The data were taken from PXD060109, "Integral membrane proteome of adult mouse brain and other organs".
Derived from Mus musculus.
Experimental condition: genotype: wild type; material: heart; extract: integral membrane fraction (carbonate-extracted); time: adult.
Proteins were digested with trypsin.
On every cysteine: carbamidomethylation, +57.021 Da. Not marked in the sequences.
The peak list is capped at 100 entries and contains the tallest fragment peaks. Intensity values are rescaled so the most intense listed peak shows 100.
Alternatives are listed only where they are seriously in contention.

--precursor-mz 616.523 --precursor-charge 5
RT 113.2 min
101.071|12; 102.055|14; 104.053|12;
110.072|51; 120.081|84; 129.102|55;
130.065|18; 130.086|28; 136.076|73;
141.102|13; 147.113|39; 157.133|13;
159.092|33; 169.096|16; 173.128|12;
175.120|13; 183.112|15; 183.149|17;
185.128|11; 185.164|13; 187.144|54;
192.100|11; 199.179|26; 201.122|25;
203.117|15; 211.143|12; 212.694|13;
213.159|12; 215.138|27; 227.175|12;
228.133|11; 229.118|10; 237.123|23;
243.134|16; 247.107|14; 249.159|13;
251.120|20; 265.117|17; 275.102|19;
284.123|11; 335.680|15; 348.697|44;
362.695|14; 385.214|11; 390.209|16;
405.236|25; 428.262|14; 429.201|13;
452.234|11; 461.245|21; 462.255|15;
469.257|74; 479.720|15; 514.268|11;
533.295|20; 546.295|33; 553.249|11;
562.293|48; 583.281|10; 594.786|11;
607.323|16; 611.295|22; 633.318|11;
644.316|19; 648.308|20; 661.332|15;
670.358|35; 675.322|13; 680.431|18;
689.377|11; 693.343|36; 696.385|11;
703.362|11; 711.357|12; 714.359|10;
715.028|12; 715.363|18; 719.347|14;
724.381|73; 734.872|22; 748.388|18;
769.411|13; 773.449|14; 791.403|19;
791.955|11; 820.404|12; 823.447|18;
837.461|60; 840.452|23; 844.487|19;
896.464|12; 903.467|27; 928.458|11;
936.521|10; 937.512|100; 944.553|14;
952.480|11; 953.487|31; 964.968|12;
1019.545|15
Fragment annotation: [(147.11, "y1 +K"), (462.26, "y4 +SLD"), (533.30, "y5 +A"), (670.36, "y6 +H"), (335.68, "y6++"), (769.41, "y7 +V"), (385.21, "y7++"), (840.45, "y8 +A"), (937.51, "y9 +P"), (469.26, "y9++"), (734.87, "y14++"), (964.97, "y18++"), (715.03, "y20+++ +TL"), (823.45, "y23+++ +LLV"), (227.18, "b2 +LL"), (611.30, "b5 +SHC"), (724.38, "b6 +L"), (362.70, "b6++"), (837.46, "b7 +L"), (936.52, "b8 +V"), (129.10, "y1-H2O"), (130.09, "y1-NH3"), (199.18, "a2"), (696.39, "a6"), (284.12, "int PAD"), (110.07, "immonium H"), (120.08, "immonium F"), (715.36, "y20+++ iso1")]
Leading candidate: LLSHCLLVTLAS[+27.9949]HHPADFTPAVHASLDK (0.70) / LLSHCLLVTLASHHPADFT[+27.9949]PAVHASLDK (0.10) / LLSHCLLVT[+27.9949]LASHHPADFTPAVHASLDK (0.05) / another sequence or form (0.15)
The doubt is over which residue is modified.
Measured neutral mass: 3077.579 Da